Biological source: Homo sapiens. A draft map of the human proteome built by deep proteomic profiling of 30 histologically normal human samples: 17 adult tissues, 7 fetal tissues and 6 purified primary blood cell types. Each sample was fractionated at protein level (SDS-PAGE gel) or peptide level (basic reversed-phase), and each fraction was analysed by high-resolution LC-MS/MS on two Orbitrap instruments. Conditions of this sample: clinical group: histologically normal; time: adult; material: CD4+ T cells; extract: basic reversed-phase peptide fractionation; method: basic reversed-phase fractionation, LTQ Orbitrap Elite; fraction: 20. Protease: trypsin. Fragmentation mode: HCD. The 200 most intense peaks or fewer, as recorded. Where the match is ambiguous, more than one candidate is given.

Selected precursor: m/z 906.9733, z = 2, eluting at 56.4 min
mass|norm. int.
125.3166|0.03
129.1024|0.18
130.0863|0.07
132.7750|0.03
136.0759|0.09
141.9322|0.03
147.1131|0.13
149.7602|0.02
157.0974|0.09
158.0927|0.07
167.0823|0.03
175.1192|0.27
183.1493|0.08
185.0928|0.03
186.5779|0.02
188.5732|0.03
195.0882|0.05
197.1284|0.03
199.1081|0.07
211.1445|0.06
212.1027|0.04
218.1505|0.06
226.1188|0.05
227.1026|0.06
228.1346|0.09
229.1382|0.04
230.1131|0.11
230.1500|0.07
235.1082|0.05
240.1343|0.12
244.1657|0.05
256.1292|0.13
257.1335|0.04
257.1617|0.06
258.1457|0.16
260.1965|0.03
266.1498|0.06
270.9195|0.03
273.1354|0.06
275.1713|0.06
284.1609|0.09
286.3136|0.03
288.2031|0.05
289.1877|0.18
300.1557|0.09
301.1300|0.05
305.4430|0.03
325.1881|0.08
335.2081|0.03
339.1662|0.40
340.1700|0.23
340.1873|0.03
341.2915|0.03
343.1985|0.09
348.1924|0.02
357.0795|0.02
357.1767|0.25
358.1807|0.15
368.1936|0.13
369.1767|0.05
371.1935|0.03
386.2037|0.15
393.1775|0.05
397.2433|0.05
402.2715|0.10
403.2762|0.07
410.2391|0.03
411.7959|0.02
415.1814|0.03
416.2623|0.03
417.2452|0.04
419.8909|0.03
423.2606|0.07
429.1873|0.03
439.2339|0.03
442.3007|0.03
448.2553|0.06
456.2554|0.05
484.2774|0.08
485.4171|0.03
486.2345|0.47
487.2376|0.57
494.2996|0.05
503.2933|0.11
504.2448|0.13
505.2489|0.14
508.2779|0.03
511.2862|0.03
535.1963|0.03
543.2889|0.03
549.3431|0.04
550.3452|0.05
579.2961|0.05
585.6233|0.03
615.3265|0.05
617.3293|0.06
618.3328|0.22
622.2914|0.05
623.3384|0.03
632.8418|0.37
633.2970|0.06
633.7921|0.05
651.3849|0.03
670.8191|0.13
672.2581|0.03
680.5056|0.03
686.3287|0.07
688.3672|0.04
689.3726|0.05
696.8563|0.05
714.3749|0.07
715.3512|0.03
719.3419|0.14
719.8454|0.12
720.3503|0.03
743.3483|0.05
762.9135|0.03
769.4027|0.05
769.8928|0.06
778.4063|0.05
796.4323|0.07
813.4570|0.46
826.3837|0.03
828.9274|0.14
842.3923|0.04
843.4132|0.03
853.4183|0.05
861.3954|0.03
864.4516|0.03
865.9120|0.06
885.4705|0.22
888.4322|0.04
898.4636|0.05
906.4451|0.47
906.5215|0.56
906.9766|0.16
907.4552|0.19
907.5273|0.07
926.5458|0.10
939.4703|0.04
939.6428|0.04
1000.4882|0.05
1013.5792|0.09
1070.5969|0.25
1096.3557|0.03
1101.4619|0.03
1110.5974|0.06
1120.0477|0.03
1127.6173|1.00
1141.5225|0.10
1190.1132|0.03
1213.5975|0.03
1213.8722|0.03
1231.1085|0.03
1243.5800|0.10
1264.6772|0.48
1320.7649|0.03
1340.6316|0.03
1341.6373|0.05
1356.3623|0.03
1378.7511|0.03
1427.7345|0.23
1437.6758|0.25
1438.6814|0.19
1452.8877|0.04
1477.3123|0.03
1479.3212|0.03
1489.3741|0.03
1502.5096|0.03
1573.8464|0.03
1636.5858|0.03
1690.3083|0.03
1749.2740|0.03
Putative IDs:
- [Carbamyl]-LTQYHGGSLPNVSQLR (99%)
Modifications: carbamylation on the N-terminus | Elemental formula: C78H125N25O25 | Calculated mass: 1811.9278 Da | Bond coverage: 13 of 15 | Source protein: CREB-regulated transcription coactivator 3 (CRTC3, Q6UUV7) | Protein's organism: Homo sapiens | Precursor neutral mass: 1811.932 Da
Annotation: 129.1024 [a1] | 136.0759 [immonium Y] | 157.0974 [b1] | 158.0927 [y1-NH3] | 175.1192 [y1] | 183.1493 [internal LP-CO] | 195.0882 [internal HG] | 211.1445 [internal LP] | 212.1027 [internal PN] | 230.1131 [internal TQ] | 230.1500 [a2] | 240.1343 [b2-H2O] | 258.1457 [b2] | 273.1354 [internal YH-CO] | 288.2031 [y2] | 301.1300 [internal YH] | 325.1881 [internal LPN] | 368.1936 [b3-H2O] | 369.1767 [b3-NH3] | 386.2037 [b3] | 393.1775 [internal TQY] | 416.2623 [y3] | 429.1873 [internal QYH] | 503.2933 [y4] | 632.8418 [y12++] | 686.3287 [b5] | 714.3749 [y13++] | 715.3512 [a6] | 743.3483 [b6] | 769.4027 [y14-H2O++] | 769.8928 [y14-NH3++] | 778.4063 [y14++] | 796.4323 [y7-NH3] | 813.4570 [y7] | 828.9274 [y15++] | 898.4636 [precursor-NH3++] | 906.9766 [precursor++] | 926.5458 [y8] | 1000.4882 [b9] | 1013.5792 [y9] | 1070.5969 [y10] | 1110.5974 [y11-NH3] | 1127.6173 [y11] | 1264.6772 [y12] | 1427.7345 [y13]